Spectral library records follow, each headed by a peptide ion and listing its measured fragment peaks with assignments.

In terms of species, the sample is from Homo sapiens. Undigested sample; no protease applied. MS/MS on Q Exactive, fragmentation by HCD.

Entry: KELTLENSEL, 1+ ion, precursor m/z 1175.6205
84.08 44 K-NH3 immonium
86.10 12 L/I immonium
129.10 20
130.62 23
130.63 33
130.74 9
147.10 15
197.17 10
213.12 8
243.14 11 y2-H2O
258.15 12 b2
293.90 9
344.18 9 int ELT
371.23 18 b3
383.23 17
439.10 23
439.26 5
454.27 16
457.11 45
457.27 14 int ELTL
472.28 27 b4
531.81 19
541.30 9
545.26 9
557.37 16 a5
567.35 26 b5-H2O
573.25 7 y5-H2O
585.36 72 b5
591.27 8 y5
605.32 15
632.34 10
632.84 9
696.39 21 b6-H2O
704.35 12 y6
714.40 96 b6
769.38 8
783.43 9
787.38 10 y7-H2O
805.40 11 y7
810.44 7 b7-H2O
811.42 30 b7-NH3
828.44 49 b7
880.45 11
897.46 15 b8-H2O
898.45 17 b8-NH3
915.48 49 b8
918.48 15 y8
945.54 9
973.54 14
987.58 21
1006.52 46
1009.49 16
1016.53 8 a9
1026.51 24 b9-H2O
1044.52 100 b9
1062.61 26
1080.56 8
1081.55 9
1111.49 16
1130.59 9
1139.60 11
1140.58 16
1157.61 60 p-H2O
1158.60 83 p-NH3
Probability correct: 99%

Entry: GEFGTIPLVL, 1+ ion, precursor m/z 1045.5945
73.07 28
75.04 16
86.10 4 L/I immonium
87.04 3
101.06 2
113.06 9
120.08 3 F immonium
129.05 3
129.09 6
131.07 23
147.10 58
149.08 18
183.15 12
185.12 7
187.10 3
203.13 14
205.11 5
211.14 44
221.14 8
223.12 4
231.17 17 y2
254.15 4
255.13 2
288.14 8
300.15 5
306.14 4 a3
310.21 38 int PLV
316.13 3
334.14 5 b3
373.22 3
387.19 5
391.16 4 b4
397.21 3
401.22 6
402.20 3
417.18 3
419.23 3 int FGTI
423.30 4 y4-H2O
440.21 4
441.31 100 y4
447.23 3
456.19 4
458.23 3
459.22 4
474.20 28 b5-H2O
492.21 12 b5
496.28 4
500.27 3
542.26 11
554.39 7 y5
559.29 16
560.28 6
569.27 8
577.30 11 a6
587.28 50 b6-H2O
605.29 10 b6
684.33 6 b7-H2O
686.35 3
783.40 9
797.42 5 b8-H2O
801.41 5
815.41 4
896.49 9 b9-H2O
914.49 5 b9
Probability correct: 99%

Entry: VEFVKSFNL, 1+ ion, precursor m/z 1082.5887
75.04 3
84.08 13 K-NH3 immonium
86.10 8 L/I immonium
101.07 3
120.08 7 F immonium
120.29 5
129.10 32
131.07 4
136.08 3
147.10 12
149.08 4
159.09 4
180.11 4
212.10 7
219.15 7 int FV-CO
228.17 17 int VK
229.12 24 b2
247.14 5 int FV
277.12 3 int EF
315.17 2
330.20 2
331.17 2
350.13 3
375.24 6 int FVK
376.19 88 b3
404.18 3
409.24 3
427.26 100
445.21 3
447.26 22 a4
460.22 5
462.27 2 int FVKS
463.22 4 y4-NH3
475.26 41 b4
477.24 3
544.29 2
573.31 5
590.33 4 y5-H2O
591.32 14 y5-NH3
592.30 3
599.26 3
603.35 11 b5
608.34 51 y5
638.35 20
654.36 7
672.37 11 b6-H2O
690.38 40 b6
707.41 15 y6
791.44 3
809.46 6 a7
819.44 20 b7-H2O
824.43 6
837.45 24 b7
854.47 15 y7
934.46 6 b8-NH3
951.50 17 b8
969.51 4
1008.48 3
1009.49 4
1037.57 3
1047.55 3
1064.58 8 p-H2O
1065.56 13 p-NH3
1103.56 3
Probability correct: 99%

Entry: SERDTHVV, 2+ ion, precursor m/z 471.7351
70.07 22
72.08 99 V immonium
84.05 13 E-H2O immonium
84.08 54
86.10 100
101.07 7
102.06 17 E immonium
104.07 20
110.07 29 H immonium
118.09 6 y1
122.08 12
129.10 61
132.10 44
134.08 5
136.07 7
149.02 9
159.08 8
166.05 18
170.15 9
173.09 10
183.11 9
187.07 11
195.11 6
201.09 7
213.12 7
217.08 6 b2
217.15 17 y2
229.12 9
240.13 12
299.69 13
318.84 7
324.52 8
341.65 8
349.66 57
363.66 78 b6^2+
378.72 9
399.20 18
413.20 32 b7^2+
416.57 6
422.20 13
442.23 10
449.92 10
450.25 8
450.74 13
453.26 11
454.23 7
462.24 6
462.73 6 p-H2O^2+
463.23 7 p-H2O^2+ iso1
465.58 7
465.92 9
483.25 5
486.28 11
486.78 6
487.28 6
488.21 12 b4
491.76 18
500.28 32
515.76 8
565.82 12
623.86 12
624.35 8
643.35 17
726.32 50 b6
Probability correct: 90%

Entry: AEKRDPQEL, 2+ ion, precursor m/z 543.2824
84.04 3 E-H2O immonium
84.08 7 K-NH3 immonium
86.10 10 L/I immonium
102.06 8 E immonium
115.09 3
120.08 2
129.10 19
132.10 9 y1
155.08 3
166.09 2
173.09 28 a2
197.13 5
201.09 22 b2
226.12 24 int PQ
243.13 32 y2-H2O
338.13 2
355.16 15 int PQE
356.17 2
357.70 9
360.18 3
371.19 3 y3-H2O
377.70 6
386.70 3
390.70 3
395.69 7
400.23 7 int KRD
404.70 20 b7-NH3^2+
413.22 22 b7^2+
434.74 2
443.24 39 y7^2+
455.23 3
460.22 11
463.74 14
468.25 3 y4-H2O
468.73 7 b8-H2O^2+
469.23 34 y4-NH3
469.72 9
470.24 2
477.74 35 b8^2+
485.28 5 b4
486.26 39 y4
486.74 20
507.77 5 y8^2+
511.77 3
520.28 7
525.77 6
526.26 2
528.33 3
534.28 10 p-H2O^2+
534.77 22 p-NH3^2+
583.29 2 b5-NH3
600.31 100 b5
608.31 11
625.34 7
697.37 2 b6
711.34 5
737.36 6
754.39 6
757.38 8 y6
797.43 2 a7
808.39 2
825.42 22 b7
885.48 14 y7
954.46 6 b8
Probability correct: 99%

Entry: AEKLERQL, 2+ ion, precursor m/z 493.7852
70.07 14
72.08 13
74.06 7
84.04 6 E-H2O immonium
84.08 23 K-NH3 immonium
86.10 43 L/I immonium
101.07 4 Q immonium
102.06 14 E immonium
104.07 8
110.07 8
122.08 4
129.10 82
132.10 28 y1
136.08 100
147.04 5
155.08 6
173.09 33 a2
187.07 4
189.09 8
201.09 24 b2
202.09 6
215.14 5
217.08 6
233.15 9
240.13 10
249.10 11
265.12 62
267.11 7
293.11 28
337.20 4
385.23 12 y6-NH3^2+
393.75 45 y6^2+
414.75 4
416.26 8 y3
424.26 4 b4-H2O
428.18 4
428.24 6 b7^2+
428.74 8
436.74 5
437.24 11
442.27 8 b4
449.26 9 y7-H2O^2+
458.27 9 y7^2+
462.20 4
471.28 5
476.28 6
484.26 8
484.78 6 p-H2O^2+
485.27 8 p-NH3^2+
545.31 29 y4
563.25 10
605.33 6
606.33 6
630.35 14
658.39 54 y5
676.34 6
694.34 41
718.41 5
719.41 10
786.48 25 y6
788.42 5
805.37 7
823.39 12
855.34 5
Probability correct: 99%